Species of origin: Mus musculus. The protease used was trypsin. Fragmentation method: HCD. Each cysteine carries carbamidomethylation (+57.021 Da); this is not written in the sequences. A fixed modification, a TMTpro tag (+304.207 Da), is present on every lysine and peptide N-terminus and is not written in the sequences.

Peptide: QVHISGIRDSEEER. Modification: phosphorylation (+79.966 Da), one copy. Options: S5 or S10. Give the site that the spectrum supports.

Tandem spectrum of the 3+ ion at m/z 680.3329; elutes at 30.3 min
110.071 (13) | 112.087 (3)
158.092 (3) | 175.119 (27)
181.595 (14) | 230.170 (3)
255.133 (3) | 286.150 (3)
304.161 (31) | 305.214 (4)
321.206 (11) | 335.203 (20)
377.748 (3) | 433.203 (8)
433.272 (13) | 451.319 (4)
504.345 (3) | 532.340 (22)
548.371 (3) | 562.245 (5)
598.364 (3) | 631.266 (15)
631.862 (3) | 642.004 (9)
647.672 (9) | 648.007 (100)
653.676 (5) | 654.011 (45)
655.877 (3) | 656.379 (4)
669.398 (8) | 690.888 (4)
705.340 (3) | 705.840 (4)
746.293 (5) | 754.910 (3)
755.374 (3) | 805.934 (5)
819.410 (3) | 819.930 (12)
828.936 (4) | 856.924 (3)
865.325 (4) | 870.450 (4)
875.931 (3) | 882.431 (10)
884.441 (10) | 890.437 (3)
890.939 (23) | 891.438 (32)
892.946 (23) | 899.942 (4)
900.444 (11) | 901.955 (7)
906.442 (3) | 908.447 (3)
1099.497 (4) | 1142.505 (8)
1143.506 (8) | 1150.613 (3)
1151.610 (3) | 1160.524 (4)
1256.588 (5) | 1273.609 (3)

b8++ at 598.364 and b9++ at 655.877 can be matched with the modification on S10, but not with it on S5. Modification site S10, peptide QVHISGIRDS(ph)EEER.

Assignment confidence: 0.99
Fragment assignments:
110.071  H immonium
112.087  R-NH3 immonium
158.092  y1-NH3
175.119  y1
286.150  y2-H2O
304.161  y2
305.214  tag ion
335.203  b3++
433.203  y3
433.272  b1
504.345  a2
532.340  b2
562.245  y4
598.364  b8++
631.266  y5-H3PO4
647.672  p-H3PO4+++
655.877  b9++
656.379  b9++ M+1
669.398  b3
705.340  y12-H3PO4++
705.840  y12-H3PO4++ M+1
746.293  y6-H3PO4
754.910  b11-H3PO4++